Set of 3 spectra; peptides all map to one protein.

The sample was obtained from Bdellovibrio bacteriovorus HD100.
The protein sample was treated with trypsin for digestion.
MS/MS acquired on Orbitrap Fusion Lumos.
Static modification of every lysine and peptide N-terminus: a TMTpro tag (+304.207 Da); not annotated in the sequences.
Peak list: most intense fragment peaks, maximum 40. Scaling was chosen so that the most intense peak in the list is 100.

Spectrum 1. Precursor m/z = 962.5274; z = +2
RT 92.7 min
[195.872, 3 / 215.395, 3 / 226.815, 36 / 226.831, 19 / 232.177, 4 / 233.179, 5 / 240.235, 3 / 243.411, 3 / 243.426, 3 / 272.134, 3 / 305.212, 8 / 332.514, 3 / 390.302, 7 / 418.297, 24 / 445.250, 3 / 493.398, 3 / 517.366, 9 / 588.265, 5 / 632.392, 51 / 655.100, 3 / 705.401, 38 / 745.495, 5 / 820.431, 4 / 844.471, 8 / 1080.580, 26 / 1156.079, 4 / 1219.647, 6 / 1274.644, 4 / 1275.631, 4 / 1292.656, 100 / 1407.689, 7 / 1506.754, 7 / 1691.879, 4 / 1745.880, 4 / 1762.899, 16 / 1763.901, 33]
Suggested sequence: LVDPDFIDLFGVNR, firm, 99%
Identified fragments: [(445.25, "y4+"), (705.40, "y6+"), (820.43, "y7+"), (1080.58, "y9+"), (1292.66, "y11+"), (1407.69, "y12+"), (1506.75, "y13+"), (418.30, "b1+"), (517.37, "b2+"), (632.39, "b3+"), (844.47, "b5+"), (1219.65, "b8+"), (272.13, "y2-NH3+"), (1274.64, "y11-H2O+"), (1275.63, "y11-NH3+"), (390.30, "a1+"), (588.27, "internal PDFID"), (305.21, "tag ion")]

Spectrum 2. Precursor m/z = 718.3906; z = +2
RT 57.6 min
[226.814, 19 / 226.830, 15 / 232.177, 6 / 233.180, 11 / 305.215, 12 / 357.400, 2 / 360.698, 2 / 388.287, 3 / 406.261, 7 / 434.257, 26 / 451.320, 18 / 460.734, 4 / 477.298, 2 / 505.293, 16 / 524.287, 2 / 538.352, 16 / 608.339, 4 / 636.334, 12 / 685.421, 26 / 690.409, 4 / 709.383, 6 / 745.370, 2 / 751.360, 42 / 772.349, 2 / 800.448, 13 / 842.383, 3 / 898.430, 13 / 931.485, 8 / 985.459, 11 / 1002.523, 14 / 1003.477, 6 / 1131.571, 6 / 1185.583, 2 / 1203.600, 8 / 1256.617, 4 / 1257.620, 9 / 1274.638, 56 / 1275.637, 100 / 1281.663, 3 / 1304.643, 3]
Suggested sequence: EAMDFSK, firm, 99%
Identified fragments: [(451.32, "y1+"), (538.35, "y2+"), (685.42, "y3+"), (800.45, "y4+"), (931.49, "y5+"), (1002.52, "y6+"), (434.26, "b1+"), (505.29, "b2+"), (636.33, "b3+"), (751.36, "b4+"), (898.43, "b5+"), (985.46, "b6+"), (406.26, "a1+"), (477.30, "a2+"), (608.34, "a3+"), (709.38, "precursor-H2O++"), (305.22, "tag ion")]

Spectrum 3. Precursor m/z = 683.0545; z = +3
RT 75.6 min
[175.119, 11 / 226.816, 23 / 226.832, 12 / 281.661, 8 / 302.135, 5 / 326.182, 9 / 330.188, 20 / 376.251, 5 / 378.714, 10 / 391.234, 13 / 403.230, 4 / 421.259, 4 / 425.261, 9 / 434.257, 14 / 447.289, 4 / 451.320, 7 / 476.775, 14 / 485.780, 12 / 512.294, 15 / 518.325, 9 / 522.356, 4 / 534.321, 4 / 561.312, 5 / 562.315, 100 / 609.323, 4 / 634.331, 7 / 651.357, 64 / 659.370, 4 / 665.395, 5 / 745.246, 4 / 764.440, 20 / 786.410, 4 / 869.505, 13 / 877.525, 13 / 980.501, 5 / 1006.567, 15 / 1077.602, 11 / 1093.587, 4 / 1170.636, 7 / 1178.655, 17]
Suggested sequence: EQPPITAELLPEIHR, firm, 99%
Identified fragments: [(175.12, "y1+"), (425.26, "y3+"), (651.36, "y5+"), (326.18, "y5++"), (764.44, "y6+"), (877.53, "y7+"), (1006.57, "y8+"), (1077.60, "y9+"), (1178.66, "y10+"), (434.26, "b1+"), (562.32, "b2+"), (659.37, "b3+"), (869.51, "b5+"), (1170.64, "b8+"), (634.33, "y5-NH3+"), (534.32, "a2+"), (302.14, "internal TAE"), (609.32, "internal PPITAE")]

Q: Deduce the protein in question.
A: Fido domain-containing protein (Bd2033, Q6MLH7).

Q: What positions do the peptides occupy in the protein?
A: EAMDFSK (114-120), EQPPITAELLPEIHR (147-161), LVDPDFIDLFGVNR (516-529).

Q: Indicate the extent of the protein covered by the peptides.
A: 36 of 770 residues covered (5%).